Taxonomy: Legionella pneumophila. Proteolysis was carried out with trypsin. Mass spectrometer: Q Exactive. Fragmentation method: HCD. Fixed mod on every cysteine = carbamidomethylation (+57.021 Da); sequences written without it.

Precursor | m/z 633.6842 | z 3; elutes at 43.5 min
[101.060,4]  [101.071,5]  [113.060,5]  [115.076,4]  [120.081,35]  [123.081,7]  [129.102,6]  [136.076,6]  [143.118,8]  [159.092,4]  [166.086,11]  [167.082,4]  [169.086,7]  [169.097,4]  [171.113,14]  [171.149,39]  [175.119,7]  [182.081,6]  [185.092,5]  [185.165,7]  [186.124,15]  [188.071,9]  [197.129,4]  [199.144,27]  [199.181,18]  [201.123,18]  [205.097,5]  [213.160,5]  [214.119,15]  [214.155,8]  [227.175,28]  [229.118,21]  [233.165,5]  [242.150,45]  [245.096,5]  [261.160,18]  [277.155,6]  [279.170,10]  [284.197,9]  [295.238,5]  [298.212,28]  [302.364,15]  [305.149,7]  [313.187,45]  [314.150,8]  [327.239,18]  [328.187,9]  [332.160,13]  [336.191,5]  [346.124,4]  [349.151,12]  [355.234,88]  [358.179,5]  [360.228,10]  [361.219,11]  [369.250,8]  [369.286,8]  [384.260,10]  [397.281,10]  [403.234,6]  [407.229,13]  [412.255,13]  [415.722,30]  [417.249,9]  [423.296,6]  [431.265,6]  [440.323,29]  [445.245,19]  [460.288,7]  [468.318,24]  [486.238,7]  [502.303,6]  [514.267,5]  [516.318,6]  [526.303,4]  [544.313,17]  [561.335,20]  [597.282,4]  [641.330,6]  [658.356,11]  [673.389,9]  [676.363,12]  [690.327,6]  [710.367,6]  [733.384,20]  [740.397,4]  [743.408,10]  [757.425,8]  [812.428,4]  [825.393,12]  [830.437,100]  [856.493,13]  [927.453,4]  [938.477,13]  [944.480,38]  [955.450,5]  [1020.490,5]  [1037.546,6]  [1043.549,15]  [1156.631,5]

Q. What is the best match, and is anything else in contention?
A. VVNVPSFLVNPGDTVSVR (prob. 0.99)

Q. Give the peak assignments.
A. 120.081 = imm(F) | 171.149 = a2 | 175.119 = y1 | 199.144 = b2 | 313.187 = b3 | 314.150 = int. PSF-H2O | 332.160 = int. PSF | 360.228 = int. FLV | 361.219 = y3 | 384.260 = a4 | 412.255 = b4 | 415.722 = y8++ | 445.245 = int. PSFL | 460.288 = y4 | 544.313 = y5-NH3 | 561.335 = y5 | 658.356 = y6-H2O | 676.363 = y6 | 733.384 = y7 | 743.408 = b7 | 812.428 = y8-H2O | 830.437 = y8 | 856.493 = b8 | 927.453 = y9-NH3 | 944.480 = y9 | 1043.549 = y10 | 1156.631 = y11
Probable second peptide in the scan: DIVLDLVCYR [z=2] - 229.118 = b2 | 328.187 = b3 | 597.282 = y4 | 710.367 = y5 | 825.393 = y6 | 938.477 = y7 | 1037.546 = y8